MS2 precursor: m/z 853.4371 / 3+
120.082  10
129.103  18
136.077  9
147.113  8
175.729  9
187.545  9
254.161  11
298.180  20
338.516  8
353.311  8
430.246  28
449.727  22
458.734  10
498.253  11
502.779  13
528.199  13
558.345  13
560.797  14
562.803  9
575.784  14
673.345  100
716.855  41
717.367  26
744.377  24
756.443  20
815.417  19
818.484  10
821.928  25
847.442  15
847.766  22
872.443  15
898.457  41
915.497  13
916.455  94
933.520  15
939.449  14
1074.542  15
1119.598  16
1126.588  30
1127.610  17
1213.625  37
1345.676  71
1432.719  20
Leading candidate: RPDLFDATPLSPEDADFLKGTPR, 0.99
Molecular formula: C114H176N30O37
Precursor mass error: +3.2 ppm
Cleavages seen: 12 of 22
Protein match: tRNA (guanine-N(1)-)-methyltransferase (trmD, A0A4P6HHH4)
Order not shown by the fragments: R1-P2, D3-D6, P9-L10, P12-E13, F17-L18, G20-R23
Peak identities: y4 430.246, y5 +K 558.345, y7 +FL 818.484, y8 +D 933.520, y9^2 +A 502.779, y10 +D 1119.598, y12 +PE 1345.676, y12^2 673.345, y13 +S 1432.719, y13^2 716.855, y15^2 +PL 821.928, y16^2 +T 872.443, b2 +RP 254.161, b6 744.377, b7 +A 815.417, b8 +T 916.455, b8^2 458.734, b10 +PL 1126.588, b11 +S 1213.625, y8-H2O 915.497, b8-H2O 898.457, b8-H2O^2 449.727, b9-H2O^2 498.253, parent-H2O^3 847.442, parent-NH3^3 847.766, internal PEDAD 528.199, imm. F 120.082

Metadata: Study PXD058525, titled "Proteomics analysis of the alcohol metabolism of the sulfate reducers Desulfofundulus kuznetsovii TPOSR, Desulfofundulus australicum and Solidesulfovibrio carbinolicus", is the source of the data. Sample conditions: material: cells; genotype: wild type; treatment: electron donor: ethanol; dose: 20 mM; medium: sulfate basal medium with cobalt and vitamin B12; time: mid-exponential phase. Proteolysis: trypsin. For these measurements the instrument was Orbitrap Exploris 480 and fragmentation was done by HCD.